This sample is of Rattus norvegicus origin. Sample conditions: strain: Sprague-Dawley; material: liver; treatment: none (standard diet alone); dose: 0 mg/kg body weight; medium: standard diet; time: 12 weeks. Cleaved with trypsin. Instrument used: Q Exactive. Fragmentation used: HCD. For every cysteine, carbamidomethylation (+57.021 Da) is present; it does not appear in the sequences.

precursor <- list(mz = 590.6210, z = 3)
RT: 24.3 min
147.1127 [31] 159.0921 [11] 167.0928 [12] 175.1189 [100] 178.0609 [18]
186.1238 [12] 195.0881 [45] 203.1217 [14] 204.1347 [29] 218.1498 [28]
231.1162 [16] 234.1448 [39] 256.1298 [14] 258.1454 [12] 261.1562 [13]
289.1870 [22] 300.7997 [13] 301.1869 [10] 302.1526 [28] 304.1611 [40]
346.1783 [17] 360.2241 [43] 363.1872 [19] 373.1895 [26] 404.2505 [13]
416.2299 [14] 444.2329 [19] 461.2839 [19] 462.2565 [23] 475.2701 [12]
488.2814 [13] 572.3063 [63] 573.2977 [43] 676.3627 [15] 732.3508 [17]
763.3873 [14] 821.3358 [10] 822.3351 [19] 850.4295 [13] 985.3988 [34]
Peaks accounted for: 147.1127 = y1, 186.1238 = y2-H2O, 204.1347 = y2, 258.1454 = b2, 373.1895 = y9-H2O 2+, 488.2814 = y6, 572.3063 = y7-NH3, 676.3627 = y8, 732.3508 = b8, 763.3873 = y9, 850.4295 = y10
Top candidate: KEGTGSTATSSSSTGGAVGK
Conf.: 90%
Elemental formula: C69H120N22O32
Monoisotopic mass: 1768.8439 Da
Share of listed intensity explained: 26%
Bonds covered: 8 of 19